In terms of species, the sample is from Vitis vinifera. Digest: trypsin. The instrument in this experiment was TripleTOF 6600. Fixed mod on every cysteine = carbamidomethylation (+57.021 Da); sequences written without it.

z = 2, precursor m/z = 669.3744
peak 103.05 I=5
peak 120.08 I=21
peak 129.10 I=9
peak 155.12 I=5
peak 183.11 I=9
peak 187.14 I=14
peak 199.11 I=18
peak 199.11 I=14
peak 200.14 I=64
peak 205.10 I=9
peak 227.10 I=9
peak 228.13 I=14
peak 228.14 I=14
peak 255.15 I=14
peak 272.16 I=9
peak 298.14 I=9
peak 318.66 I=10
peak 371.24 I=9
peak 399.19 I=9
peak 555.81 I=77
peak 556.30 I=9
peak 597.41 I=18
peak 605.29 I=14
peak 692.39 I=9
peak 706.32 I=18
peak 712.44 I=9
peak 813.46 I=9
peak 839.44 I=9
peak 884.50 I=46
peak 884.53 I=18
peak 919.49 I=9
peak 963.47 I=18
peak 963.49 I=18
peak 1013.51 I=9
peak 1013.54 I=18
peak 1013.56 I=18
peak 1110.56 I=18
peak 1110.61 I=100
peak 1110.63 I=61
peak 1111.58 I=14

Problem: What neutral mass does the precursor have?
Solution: The neutral mass is 1336.734 Da, from (m/z − 1.00728) × 2.

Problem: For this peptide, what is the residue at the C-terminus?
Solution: Residue: arginine (R).

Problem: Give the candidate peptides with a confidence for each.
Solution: NIPEATDILVPR
Confidence in the match: 0.99
Alternative assignments: n/a

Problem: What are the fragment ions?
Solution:
* 272.16 = y2
* 371.24 = y3
* 597.41 = y5
* 712.44 = y6
* 813.46 = y7
* 884.53 = y8
* 1013.56 = y9
* 1110.61 = y10
* 555.81 = y10 2+
* 228.13 = b2
* 255.15 = y2-NH3
* 200.14 = a2
* 199.11 = int(PE-CO)
* 227.10 = int(PE)
* 298.14 = int(PEA)